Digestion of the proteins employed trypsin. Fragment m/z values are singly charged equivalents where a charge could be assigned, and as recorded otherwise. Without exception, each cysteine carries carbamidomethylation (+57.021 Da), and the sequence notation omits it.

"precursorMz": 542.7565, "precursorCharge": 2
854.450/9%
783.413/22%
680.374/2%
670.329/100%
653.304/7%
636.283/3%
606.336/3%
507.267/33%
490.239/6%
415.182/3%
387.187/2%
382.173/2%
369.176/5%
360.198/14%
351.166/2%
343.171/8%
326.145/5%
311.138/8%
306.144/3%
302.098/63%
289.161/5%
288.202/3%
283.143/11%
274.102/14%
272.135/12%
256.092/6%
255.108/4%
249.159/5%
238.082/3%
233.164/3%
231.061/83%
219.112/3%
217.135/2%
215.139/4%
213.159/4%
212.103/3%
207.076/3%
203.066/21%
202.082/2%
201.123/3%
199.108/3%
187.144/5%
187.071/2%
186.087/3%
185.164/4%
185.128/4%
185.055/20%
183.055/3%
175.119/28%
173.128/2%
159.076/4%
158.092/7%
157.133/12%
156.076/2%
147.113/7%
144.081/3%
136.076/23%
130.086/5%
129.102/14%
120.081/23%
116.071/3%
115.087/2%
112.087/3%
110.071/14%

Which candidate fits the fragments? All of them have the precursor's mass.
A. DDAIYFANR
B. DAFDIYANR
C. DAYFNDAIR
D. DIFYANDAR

Best fit: A

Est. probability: 0.99
Interpreted peaks: {"Imm-R-NH3": 112.087, "Imm-F": 120.081, "Imm-Y": 136.076, "internal AI-CO": 157.133, "y1-NH3": 158.092, "internal DA-CO": 159.076, "y1": 175.119, "internal AI": 185.128, "internal AN": 186.087, "internal DA": 187.071, "a2": 203.066, "internal FA": 219.112, "b2": 231.061, "y2-NH3": 272.135, "a3": 274.102, "internal YF-CO": 283.143, "y2": 289.161, "b3": 302.098, "internal YF": 311.138, "y3-NH3": 343.171, "y3": 360.198, "internal YFA": 382.173, "a4": 387.187, "b4": 415.182, "y4-NH3": 490.239, "y4": 507.267, "y5-NH3": 653.304, "y5": 670.329, "y6": 783.413, "y7": 854.450}